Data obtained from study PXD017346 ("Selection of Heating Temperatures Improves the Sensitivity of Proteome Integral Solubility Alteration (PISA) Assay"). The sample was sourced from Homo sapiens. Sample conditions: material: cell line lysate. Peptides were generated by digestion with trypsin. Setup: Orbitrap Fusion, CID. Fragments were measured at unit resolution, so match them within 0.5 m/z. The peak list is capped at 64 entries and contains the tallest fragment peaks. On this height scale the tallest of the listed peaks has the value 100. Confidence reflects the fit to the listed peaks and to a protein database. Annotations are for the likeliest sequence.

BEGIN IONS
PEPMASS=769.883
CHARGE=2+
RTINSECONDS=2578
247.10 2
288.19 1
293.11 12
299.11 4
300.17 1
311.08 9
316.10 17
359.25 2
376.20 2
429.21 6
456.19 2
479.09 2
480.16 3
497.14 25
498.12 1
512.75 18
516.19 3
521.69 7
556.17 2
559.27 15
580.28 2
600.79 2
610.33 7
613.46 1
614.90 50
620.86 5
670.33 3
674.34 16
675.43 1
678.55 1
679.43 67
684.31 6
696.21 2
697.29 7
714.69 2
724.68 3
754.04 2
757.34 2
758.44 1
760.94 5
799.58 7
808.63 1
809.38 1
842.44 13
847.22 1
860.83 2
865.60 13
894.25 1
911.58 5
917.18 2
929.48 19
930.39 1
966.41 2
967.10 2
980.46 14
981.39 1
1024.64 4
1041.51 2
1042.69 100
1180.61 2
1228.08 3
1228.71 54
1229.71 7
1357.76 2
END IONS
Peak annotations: {"y2+ +EY": 311.08, "y3+ +W": 497.14, "y4+ +L": 610.33, "y5+ +S": 697.29, "y7+ +PA": 865.60, "y8+ +D": 980.46, "y10+ +TV": 1180.61, "b3+ +(tmt)-ETV": 559.27, "b4+ +D": 674.34, "b6+ +PA": 842.44, "b7+ +S": 929.48, "b8+ +L": 1042.69, "b9+ +W": 1228.71, "y2-H2O+": 293.11, "y3-NH3+": 480.16, "b7-H2O+": 911.58, "b8-H2O+": 1024.64, "prec-H2O++": 760.94, "y3+ iso1": 498.12, "b4+ iso1": 675.43, "b7+ iso1": 930.39, "y8+ iso1": 981.39, "b9+ iso1": 1229.71}
First choice: (tmt)-ETVDPASLWEY
Chance of being right: 99%
PTMs: a TMT 6/10/11-plex tag on the N-terminus
Elemental formula: C68[13C]4H104N13[15N]O23
Theoretical neutral mass: 1537.7503 Da
Matched intensity: 58%
Cleavages seen: 7 of 10
Protein match: Fascin (FSCN1, Q16658)
Observed mass: 1537.751 Da
Order not shown by the fragments: T2-V3, P5-A6, E10-Y11